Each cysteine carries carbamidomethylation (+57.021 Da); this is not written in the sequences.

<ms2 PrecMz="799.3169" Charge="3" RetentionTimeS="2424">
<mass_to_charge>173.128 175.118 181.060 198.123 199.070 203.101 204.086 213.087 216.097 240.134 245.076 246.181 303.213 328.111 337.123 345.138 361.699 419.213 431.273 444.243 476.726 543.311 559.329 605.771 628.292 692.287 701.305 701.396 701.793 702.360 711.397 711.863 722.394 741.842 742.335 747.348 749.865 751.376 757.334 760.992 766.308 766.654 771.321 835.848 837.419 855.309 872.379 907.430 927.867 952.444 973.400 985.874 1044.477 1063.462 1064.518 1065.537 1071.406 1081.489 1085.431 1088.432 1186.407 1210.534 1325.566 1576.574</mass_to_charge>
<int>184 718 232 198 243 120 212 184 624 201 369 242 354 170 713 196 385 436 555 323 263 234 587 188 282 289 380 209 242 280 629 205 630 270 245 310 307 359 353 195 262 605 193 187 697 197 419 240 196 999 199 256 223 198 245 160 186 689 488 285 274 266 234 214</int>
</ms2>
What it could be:
* KSLDS(ph)DESEDEEDDYQQKR - confident, 98%
Elemental formula: C92H143N26O47P; Theoretical neutral mass: 2394.9337 Da; Precursor error: -2.0 ppm; Protein: PDGFA associated protein 1 (PDAP1, F7BKG0); Protein positions: 66-84; Protein's organism: Macaca mulatta; Neutral mass: 2394.929 Da; Order not fixed by the main ion series: K1-D4, S5-D6, S8-E9
Ions assigned:
  175.12 y1
  303.21 y2
  431.27 y3
  559.33 y4
  722.39 y5
  361.70 y5++
  837.42 y6
  419.21 y6++
  952.44 y7
  476.73 y7++
  1081.49 y8
  1210.53 y9
  605.77 y9++
  1325.57 y10
  771.32 y12++
  835.85 y13++
  444.24 b4
  855.31 b7
  1186.41 b10
  927.87 y15-H3PO4++
  1085.43 y18-H3PO4++
  198.12 b2-H2O
  628.29 b6-H3PO4
  757.33 b7-H3PO4
  973.40 b9-H3PO4
  1088.43 b10-H3PO4
  1576.57 b14-H3PO4
  766.65 prec-H3PO4+++
  245.08 int. DE

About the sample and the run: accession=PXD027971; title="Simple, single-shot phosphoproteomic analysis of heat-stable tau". Organisms in this study: Macaca mulatta and Rattus norvegicus. Sample conditions: material: dorsolateral prefrontal cortex; time: 7 years of age; age group: young; extract: heat-stable fraction, TiO2 phosphopeptide enrichment. The sample was digested using trypsin. The mass spectrometer used for acquisition was Q Exactive.